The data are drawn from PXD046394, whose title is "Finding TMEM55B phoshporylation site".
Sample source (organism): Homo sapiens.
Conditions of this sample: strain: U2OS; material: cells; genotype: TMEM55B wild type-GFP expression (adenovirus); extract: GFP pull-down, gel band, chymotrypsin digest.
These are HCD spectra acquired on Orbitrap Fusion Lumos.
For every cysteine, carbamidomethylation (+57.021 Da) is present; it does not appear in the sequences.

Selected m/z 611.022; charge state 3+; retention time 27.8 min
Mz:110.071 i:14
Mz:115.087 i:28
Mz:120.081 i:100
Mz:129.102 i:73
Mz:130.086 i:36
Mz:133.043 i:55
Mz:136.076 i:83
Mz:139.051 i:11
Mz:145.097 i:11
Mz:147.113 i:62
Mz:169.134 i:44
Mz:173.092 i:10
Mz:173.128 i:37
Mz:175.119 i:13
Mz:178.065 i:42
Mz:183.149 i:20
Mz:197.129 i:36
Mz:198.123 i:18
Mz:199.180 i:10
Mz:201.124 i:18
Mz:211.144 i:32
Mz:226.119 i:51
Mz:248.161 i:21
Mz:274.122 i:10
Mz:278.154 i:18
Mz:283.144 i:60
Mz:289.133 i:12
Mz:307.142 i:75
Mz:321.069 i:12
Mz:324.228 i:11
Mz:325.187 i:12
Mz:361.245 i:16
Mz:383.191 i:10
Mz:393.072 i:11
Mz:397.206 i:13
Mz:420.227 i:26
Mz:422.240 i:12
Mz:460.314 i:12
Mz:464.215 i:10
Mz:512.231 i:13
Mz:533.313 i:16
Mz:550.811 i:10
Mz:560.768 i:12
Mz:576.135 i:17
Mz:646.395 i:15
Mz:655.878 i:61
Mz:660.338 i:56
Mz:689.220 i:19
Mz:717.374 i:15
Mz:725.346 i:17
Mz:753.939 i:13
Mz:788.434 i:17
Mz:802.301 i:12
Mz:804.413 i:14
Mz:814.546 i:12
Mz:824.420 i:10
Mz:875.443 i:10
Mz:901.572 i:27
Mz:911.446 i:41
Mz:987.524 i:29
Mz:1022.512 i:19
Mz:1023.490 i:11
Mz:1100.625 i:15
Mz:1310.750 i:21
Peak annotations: {"129.10": "y1-H2O", "147.11": "y1", "655.88": "y12++", "660.34": "y6", "169.13": "a2", "130.09": "y1-NH3", "197.13": "b2", "987.52": "y9", "1310.75": "y12", "278.15": "y2", "788.43": "y7", "753.94": "y14++", "325.19": "b3", "422.24": "b4", "324.23": "PLI internal", "464.22": "y4", "383.19": "PVGE internal", "550.81": "y10++"}
Call: VPQPVPLIAQKPVGEMK (very strong, 99%)
Chemical formula: C84H143N21O22S
Bonds covered: 11 of 16
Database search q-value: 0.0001
Source protein: Probable helicase senataxin (SETX, Q7Z333)
Protein positions: 1637-1653
Protein's organism: Homo sapiens
Neutral mass: 1830.044 Da
Order taken from the database: V1-P2, P6-L7, A9-Q10, P12-V13, G14-E15
Probably co-isolated: CCSGAIIVLTK [z=2] - y2 248.16, b2 321.07, y3 361.25, y4 460.31, y8 814.55, y9 901.57